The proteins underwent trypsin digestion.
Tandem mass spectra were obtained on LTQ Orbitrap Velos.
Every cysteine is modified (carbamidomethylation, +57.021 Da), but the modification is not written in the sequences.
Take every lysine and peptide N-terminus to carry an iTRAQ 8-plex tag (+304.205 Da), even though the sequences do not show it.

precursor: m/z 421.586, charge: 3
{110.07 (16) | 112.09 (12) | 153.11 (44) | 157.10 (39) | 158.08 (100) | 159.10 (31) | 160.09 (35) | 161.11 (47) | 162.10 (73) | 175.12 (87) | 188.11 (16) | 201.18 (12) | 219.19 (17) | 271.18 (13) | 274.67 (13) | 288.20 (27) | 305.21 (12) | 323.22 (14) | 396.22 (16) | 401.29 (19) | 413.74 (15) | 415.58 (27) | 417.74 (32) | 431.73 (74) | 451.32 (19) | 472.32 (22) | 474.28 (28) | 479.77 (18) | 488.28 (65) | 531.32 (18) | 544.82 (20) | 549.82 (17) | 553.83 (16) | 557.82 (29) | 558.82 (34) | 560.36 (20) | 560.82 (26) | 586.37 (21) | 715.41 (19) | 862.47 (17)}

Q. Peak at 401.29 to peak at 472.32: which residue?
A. The observed gap, 71.03, agrees with the residue mass of alanine (A), 71.04.

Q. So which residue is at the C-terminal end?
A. That is arginine (R).

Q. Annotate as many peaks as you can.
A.
  112.09 imm R-NH3
  175.12 y1
  271.18 y2-NH3
  274.67 b2++
  288.20 y2
  305.21 whole tag
  396.22 b4++
  401.29 y3
  415.58 parent-H2O+++
  431.73 b5++
  472.32 y4
  479.77 b6-NH3++
  488.28 b6++
  531.32 b2-NH3
  544.82 b7++
  586.37 y5
  715.41 y6
  862.47 b5

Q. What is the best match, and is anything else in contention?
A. SRENAILR (99%)

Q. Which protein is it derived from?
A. Uncharacterized protein (PTTT1_LOCUS52347, A0A8J9X7C9), residues 39 to 46.

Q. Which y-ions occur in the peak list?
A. y1, y2, y3, y4, y5 and y6.

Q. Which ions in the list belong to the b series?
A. b2, b4, b5, b6 and b7.